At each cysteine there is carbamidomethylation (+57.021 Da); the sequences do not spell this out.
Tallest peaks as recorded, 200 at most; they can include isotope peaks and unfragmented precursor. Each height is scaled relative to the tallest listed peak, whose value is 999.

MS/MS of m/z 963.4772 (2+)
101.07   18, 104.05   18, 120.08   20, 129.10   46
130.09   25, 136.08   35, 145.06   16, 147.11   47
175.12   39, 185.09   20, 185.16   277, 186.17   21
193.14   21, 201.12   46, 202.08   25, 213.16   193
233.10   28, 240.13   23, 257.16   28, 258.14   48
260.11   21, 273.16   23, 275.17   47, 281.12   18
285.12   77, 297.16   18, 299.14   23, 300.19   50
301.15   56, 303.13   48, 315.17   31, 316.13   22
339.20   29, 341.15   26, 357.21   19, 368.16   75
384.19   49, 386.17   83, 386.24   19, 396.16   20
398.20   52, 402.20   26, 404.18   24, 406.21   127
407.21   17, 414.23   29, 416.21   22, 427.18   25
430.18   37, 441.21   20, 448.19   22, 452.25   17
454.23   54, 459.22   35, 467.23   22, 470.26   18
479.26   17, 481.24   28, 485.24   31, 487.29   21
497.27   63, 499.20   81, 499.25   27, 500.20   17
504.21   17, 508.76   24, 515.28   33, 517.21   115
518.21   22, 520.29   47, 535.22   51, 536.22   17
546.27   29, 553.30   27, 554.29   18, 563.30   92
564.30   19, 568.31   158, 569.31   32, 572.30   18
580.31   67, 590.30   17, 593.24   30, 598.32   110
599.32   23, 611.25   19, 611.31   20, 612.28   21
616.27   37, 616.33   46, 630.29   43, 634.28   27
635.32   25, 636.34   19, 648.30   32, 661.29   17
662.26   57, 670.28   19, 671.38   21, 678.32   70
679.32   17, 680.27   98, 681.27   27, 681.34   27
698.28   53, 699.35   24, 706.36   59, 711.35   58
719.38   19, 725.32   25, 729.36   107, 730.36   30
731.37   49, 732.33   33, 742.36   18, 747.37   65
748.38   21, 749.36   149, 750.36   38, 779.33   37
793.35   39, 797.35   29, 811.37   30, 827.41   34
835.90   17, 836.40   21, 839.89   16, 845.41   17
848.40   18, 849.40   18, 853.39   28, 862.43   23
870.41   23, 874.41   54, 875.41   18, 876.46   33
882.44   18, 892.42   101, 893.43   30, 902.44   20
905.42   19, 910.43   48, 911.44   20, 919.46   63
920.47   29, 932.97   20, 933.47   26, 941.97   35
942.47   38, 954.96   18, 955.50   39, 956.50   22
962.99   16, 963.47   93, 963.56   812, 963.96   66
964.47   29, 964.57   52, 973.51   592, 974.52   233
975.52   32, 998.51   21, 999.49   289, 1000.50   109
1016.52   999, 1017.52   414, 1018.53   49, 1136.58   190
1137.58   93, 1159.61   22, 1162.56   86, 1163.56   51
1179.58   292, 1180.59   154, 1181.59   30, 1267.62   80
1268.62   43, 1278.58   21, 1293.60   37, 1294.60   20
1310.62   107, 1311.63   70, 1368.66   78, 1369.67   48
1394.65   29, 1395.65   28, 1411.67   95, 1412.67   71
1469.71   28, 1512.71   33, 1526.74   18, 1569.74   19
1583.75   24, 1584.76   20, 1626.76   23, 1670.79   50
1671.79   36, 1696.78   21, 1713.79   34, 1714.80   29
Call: VLSGGTTMYPGIADR[Deamidated]MQK
Conf.: high, 85%
Runners-up: VLSGGTTMYPGIADRMQ[Deamidated]K (very low, 15%)
Same sequence; the site is what is uncertain.
Modified residues: citrullination on R15
Precursor error: +0.6 ppm
Share of listed intensity explained: 51%
Peak assignments, assuming the first: imm. Q 101.07, imm. M 104.05, y1-H2O 129.10, y1-NH3 130.09, imm. Y 136.08, SG internal 145.06, y1 147.11, a2 185.16, a2 isotope 186.17, LS internal 201.12, SGG internal 202.08, b2 213.16, TM internal 233.10, y2-H2O 257.16, y2-NH3 258.14, MQ internal 260.11, y2 275.17, b3 300.19, SGGT internal 303.13, LSGG internal 315.17, b4-H2O 339.20, b4 357.21, a5 386.24, TMY internal 396.16, y3 406.21, y3 isotope 407.21, b5 414.23, PGIAD internal 454.23, a6 487.29, b6-H2O 497.27, y9++ 508.76, b6 515.28, y4-NH3 546.27, y4 563.30, y4 isotope 564.30, y10++ 590.30, b7-H2O 598.32, b7-H2O isotope 599.32, b7 616.33, y5-NH3 661.29, y5 678.32, y5 isotope 679.32, a8 719.38, b8-H2O 729.36, b8-H2O isotope 730.36, y6-NH3 732.33, b8 747.37, b8 isotope 748.38, y6 749.36, y6 isotope 750.36, y7-NH3 845.41, y16-H2O++ 848.40, a9 882.44, b9-H2O 892.42, b9-H2O isotope 893.43, y8-NH3 902.44, y17-NH3++ 905.42, b9 910.43, b9 isotope 911.44, y8 919.46, y8 isotope 920.47, parent-NH3++ 954.96, y9-H2O 998.51, y9-NH3 999.49, y9-NH3 isotope 1000.50, y9 1016.52, y9 isotope 1017.52, y9 2nd isotope 1018.53, y10-NH3 1162.56, y10-NH3 isotope 1163.56, y10 1179.58, y10 isotope 1180.59, y10 2nd isotope 1181.59, y11-NH3 1293.60, y11-NH3 isotope 1294.60, y11 1310.62, y11 isotope 1311.63, y12-NH3 1394.65, y12-NH3 isotope 1395.65, y12 1411.67, y12 isotope 1412.67, y13 1512.71, y14 1569.74, y15 1626.76, y16-NH3 1696.78, y16 1713.79, y16 isotope 1714.80

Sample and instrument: Sampled organism(s): Homo sapiens. Ion dissociation was performed by HCD.